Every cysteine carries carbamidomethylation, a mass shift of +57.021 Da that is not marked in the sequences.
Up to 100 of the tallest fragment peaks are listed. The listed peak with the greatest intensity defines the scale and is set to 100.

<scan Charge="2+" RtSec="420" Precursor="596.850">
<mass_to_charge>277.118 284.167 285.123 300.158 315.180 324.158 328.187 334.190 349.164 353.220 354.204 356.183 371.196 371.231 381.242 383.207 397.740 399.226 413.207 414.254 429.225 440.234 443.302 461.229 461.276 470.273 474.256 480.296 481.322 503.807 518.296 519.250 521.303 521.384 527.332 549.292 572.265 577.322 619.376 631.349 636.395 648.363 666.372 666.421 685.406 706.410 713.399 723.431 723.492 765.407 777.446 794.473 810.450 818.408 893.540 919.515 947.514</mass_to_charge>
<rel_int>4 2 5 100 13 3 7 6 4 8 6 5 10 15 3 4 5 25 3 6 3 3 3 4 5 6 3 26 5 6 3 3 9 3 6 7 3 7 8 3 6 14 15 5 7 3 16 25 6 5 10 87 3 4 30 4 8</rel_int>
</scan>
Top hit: ADLVASRPHVK - firm
Molecular formula: C52H89N17O15
Calculated monoisotopic mass: 1191.6724 Da
Share of listed intensity explained: 72%
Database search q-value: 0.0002
Taxon: Hordeum vulgare
Order taken from the database: A1-D2, V10-K11
Fragment matches:
mz,ion
480.296,y4
636.395,y5
723.431,y6
794.473,y7
397.740,y7++
893.540,y8
503.807,y9++
300.158,b3
399.226,b4
470.273,b5
713.399,b7
810.450,b8
947.514,b9
474.256,b9++
619.376,y5-NH3
706.410,y6-NH3
353.220,y6-H2O++
777.446,y7-NH3
371.231,a4
685.406,a7
919.515,a9
315.180,internal ASR
328.187,internal DLV
334.190,internal PHV

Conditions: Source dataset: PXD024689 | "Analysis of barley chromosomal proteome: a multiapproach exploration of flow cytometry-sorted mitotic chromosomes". Sample from Hordeum vulgare. Sample conditions: strain: Morex. The proteins were cleaved with trypsin. Run on maXis.